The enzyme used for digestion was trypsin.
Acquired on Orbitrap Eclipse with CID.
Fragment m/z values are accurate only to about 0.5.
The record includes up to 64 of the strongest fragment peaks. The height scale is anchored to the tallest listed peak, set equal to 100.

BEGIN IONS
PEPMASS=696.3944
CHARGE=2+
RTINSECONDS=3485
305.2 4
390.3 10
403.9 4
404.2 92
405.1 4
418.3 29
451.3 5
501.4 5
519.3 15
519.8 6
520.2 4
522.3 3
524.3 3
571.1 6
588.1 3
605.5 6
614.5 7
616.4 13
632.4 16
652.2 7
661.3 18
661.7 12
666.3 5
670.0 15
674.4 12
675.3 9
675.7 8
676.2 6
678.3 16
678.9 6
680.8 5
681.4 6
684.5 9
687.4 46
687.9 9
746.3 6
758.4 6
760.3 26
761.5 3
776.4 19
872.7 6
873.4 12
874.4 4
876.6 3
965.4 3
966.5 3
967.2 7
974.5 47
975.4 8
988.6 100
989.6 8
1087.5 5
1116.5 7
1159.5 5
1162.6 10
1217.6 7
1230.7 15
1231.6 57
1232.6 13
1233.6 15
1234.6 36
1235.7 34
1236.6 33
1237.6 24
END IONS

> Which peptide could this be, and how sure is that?
(+304.21)-LTIGSPDGATR, 99%

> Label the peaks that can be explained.
a1 (390.3), y4 (404.2), y4 13C (405.1), b1 (418.3), b2-H2O (501.4), b2 or y5 (519.3), b3-H2O (614.5), y6 (616.4), b3 (632.4), precursor-H2O²⁺ (687.4), b5-H2O (758.4), y8 (760.3), b5 (776.4), y9 (873.4), y9 13C (874.4), y10 (974.5), y10 13C (975.4), b7 (988.6), b7 13C (989.6), b9 (1116.5), b10 (1217.6)

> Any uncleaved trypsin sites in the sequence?
There are none.

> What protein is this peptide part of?
Aminoglycoside phosphotransferase domain-containing protein (KY5_0106, A0A291Q0V7), residues 45 to 55.